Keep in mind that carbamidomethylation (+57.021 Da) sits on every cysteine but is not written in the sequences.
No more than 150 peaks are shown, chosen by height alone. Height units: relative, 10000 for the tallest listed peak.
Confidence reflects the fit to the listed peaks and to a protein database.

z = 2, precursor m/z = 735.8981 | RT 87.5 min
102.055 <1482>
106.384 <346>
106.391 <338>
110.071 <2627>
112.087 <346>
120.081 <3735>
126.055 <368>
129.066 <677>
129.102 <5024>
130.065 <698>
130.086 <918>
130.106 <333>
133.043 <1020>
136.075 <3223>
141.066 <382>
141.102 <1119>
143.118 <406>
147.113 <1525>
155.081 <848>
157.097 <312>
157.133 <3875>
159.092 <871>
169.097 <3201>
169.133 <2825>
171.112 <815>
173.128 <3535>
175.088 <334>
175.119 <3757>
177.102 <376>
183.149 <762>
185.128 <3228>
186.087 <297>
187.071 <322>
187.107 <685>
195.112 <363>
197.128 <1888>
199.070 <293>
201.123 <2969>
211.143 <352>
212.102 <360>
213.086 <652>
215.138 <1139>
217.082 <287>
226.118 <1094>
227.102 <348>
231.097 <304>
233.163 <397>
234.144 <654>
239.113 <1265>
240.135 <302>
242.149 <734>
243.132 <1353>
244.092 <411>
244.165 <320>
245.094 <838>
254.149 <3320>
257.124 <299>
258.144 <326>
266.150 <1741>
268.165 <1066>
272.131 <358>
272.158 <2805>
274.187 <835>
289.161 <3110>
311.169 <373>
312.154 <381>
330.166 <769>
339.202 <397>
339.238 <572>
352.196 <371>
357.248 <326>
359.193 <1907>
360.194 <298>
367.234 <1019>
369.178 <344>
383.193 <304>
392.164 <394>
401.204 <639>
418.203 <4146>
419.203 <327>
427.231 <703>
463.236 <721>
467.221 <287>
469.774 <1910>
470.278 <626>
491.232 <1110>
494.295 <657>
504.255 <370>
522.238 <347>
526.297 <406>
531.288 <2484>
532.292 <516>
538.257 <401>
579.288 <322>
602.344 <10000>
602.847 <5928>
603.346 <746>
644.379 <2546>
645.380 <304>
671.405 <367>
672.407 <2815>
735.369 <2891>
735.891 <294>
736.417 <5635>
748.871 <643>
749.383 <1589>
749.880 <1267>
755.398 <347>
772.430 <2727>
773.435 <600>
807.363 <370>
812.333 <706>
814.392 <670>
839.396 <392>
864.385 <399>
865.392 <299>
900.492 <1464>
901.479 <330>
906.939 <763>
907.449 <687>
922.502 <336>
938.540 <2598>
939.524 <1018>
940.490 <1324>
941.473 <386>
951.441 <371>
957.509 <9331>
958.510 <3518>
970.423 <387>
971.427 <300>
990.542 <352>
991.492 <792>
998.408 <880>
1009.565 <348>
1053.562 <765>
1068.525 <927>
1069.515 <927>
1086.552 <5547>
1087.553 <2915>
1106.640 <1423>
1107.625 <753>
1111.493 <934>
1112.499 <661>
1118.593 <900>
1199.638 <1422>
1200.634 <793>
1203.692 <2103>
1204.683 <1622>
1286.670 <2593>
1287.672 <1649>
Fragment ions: y1 +R (175.119), y2 +N (289.161), y3 +E (418.203), y4 +I (531.288), y6 +QL (772.430), y7 +Q (900.492), y8 +G (957.509), y9 +E (1086.552), y10 +L (1199.638), y11 +S (1286.670), b2 +AL (185.128), b3 +S (272.158), y2-NH3 (272.131), y6-NH3 (755.398), y8-NH3 (940.490), b3-H2O (254.149), b4-H2O (367.234), b9-H2O (922.502), a2 (157.133), a3 (244.165), internal SLE-H2O (312.154), internal SLE (330.166), internal GQQL (427.231), imm E (102.055), imm R-NH3 (112.087), y3 M+1 (419.203), y4 M+1 (532.292), y6 M+1 (773.435), y8 M+1 (958.510), y9 M+1 (1087.553), y10 M+1 (1200.634), y11 M+1 (1287.672)
Sequence: ALSLEGQQLIENR
Confidence: almost certain
Chemical formula: C62H107N19O22
Monoisotopic mass: 1469.7838 Da
Mass error: -1.5 ppm
Matched intensity: 34%
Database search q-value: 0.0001
Protein match: Guanine nucleotide exchange factor DBS (Mcf2l, Q64096)
Protein positions: 410-422
Taxon: Mus musculus

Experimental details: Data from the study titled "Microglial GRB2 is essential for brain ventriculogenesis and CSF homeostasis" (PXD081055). Taxonomy: Mus musculus. Sample details: material: whole brain; genotype: wild type (Grb2 fl/fl control). The digestion used trypsin. MS instrument: Q Exactive Plus | fragmentation: HCD.